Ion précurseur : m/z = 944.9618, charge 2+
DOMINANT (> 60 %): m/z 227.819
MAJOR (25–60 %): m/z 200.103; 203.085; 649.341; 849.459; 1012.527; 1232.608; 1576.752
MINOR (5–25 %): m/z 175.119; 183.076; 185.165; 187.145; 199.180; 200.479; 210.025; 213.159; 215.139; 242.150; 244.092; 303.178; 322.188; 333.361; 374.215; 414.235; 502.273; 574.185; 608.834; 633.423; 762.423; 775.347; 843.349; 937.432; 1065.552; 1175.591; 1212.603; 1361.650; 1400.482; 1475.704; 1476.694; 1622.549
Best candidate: AQLTNEGYYSIFGAAGAR - 0.99
Mods: none; Molecular formula: C84H125N23O27; Monoisotopic mass: 1887.9115 Da; Precursor error: -1.3 ppm; Share of listed intensity explained: 54%; Bond coverage: 14 of 17; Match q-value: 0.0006; Precursor neutral mass: 1887.909 Da; Order taken from the database: A1-Q2, G13-A14, G16-A17
Interpreted peaks: y1 175.119 | y3 303.178 | y4 374.215 | y6 502.273 | y7 649.341 | y8 762.423 | y9 849.459 | y10 1012.527 | y11 1175.591 | y12 1232.608 | y13 1361.650 | y14 1475.704 | y15 1576.752 | b2 200.103 | b4 414.235 | b2-NH3 183.076 | int(LT-CO) 187.145 | int(LT) 215.139 | int(QL) 242.150 | int(NE) 244.092

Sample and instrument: Protease for the digest: trypsin. Mass spectrometer used: Orbitrap Exploris 240.